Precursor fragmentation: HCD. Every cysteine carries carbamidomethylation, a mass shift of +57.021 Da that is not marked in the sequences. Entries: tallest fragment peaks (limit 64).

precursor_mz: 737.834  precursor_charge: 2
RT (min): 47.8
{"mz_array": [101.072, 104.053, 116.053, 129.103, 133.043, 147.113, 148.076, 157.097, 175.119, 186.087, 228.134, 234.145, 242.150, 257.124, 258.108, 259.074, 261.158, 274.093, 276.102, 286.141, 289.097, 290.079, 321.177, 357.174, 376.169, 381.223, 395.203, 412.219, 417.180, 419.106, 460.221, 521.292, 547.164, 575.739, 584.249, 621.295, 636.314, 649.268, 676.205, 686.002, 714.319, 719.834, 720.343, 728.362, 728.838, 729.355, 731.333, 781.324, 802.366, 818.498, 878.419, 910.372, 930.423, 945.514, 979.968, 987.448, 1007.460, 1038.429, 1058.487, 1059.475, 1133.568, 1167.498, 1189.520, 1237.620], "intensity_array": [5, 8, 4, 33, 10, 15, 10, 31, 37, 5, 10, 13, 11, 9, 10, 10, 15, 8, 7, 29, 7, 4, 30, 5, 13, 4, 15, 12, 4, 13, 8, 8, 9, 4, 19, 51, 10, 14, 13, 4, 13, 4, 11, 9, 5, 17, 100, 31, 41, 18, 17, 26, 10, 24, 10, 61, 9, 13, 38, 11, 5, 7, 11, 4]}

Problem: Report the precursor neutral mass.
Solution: Computed: 1473.653 Da. Method: (m/z − 1.00728) × 2.

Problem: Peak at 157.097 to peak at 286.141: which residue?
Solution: Taking the difference yields 129.044, in agreement with glutamate (E), residue mass 129.043.

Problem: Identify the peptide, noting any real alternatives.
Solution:
1. GVEMAGQAPSQEDR (confidence 99%)

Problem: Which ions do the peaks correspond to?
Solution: [(101.07, "immonium Q"), (104.05, "immonium M"), (129.10, "a2"), (157.10, "b2"), (175.12, "y1"), (186.09, "GQ internal"), (257.12, "AGQ internal"), (258.11, "QE internal"), (286.14, "b3"), (417.18, "b4"), (731.33, "y6"), (802.37, "y7"), (930.42, "y8"), (987.45, "y9"), (1058.49, "y10"), (1167.50, "b12-H2O"), (1189.52, "y11")]

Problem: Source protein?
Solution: Talin-1 (TLN1, Q9Y490), residues 1285 to 1298.

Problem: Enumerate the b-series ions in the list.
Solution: b2, b3 and b4.